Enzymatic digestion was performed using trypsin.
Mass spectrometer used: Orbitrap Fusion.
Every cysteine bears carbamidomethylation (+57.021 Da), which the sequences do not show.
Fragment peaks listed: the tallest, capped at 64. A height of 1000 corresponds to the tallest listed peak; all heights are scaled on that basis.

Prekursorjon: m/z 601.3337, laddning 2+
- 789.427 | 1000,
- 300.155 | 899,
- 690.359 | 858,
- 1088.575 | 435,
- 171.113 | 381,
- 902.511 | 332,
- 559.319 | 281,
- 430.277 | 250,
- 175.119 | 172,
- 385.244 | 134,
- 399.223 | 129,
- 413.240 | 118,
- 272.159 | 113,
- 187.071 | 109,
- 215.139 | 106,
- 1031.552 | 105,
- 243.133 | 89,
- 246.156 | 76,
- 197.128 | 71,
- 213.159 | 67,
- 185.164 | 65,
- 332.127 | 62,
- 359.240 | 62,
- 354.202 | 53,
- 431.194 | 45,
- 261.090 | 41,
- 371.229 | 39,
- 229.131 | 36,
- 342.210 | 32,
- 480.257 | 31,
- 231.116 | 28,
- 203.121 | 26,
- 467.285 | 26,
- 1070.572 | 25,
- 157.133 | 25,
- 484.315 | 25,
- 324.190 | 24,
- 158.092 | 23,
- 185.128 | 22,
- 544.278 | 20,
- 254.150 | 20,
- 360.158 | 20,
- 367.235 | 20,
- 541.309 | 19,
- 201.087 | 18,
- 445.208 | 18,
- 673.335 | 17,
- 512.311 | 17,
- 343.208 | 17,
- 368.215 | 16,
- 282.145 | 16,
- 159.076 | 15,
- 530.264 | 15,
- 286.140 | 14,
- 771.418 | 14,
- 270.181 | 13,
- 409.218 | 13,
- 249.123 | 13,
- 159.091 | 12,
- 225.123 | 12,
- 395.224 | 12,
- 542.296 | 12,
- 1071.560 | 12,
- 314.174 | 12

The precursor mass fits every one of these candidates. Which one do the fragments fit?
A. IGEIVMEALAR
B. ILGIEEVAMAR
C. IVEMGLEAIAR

IGEIVMEALAR, candidate A. How many b and y ions does each candidate match? 14 for A, 3 for B and 8 for C.

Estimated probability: 0.99
Explained peaks: [(157.13, "int AL-CO"), (158.09, "y1-NH3"), (159.08, "int GE-CO"), (171.11, "b2"), (175.12, "y1"), (185.13, "int AL"), (185.16, "int IV-CO"), (187.07, "int GE"), (201.09, "int EA"), (203.12, "int VM-CO"), (213.16, "int IV"), (215.14, "int EI-CO"), (225.12, "int EI-H2O"), (229.13, "y2-NH3"), (231.12, "int VM"), (243.13, "int EI"), (246.16, "y2"), (261.09, "int ME"), (272.16, "a3"), (282.15, "b3-H2O"), (300.16, "b3"), (332.13, "int MEA"), (342.21, "y3-NH3"), (359.24, "y3"), (360.16, "int VME"), (385.24, "a4"), (399.22, "int GEIV"), (413.24, "b4"), (430.28, "y4"), (431.19, "int VMEA"), (445.21, "int MEAL"), (484.32, "a5"), (512.31, "b5"), (541.31, "y5-H2O"), (542.30, "y5-NH3"), (559.32, "y5"), (673.34, "y6-NH3"), (690.36, "y6"), (771.42, "y7-H2O"), (789.43, "y7"), (902.51, "y8"), (1031.55, "y9"), (1070.57, "y10-H2O"), (1088.58, "y10")]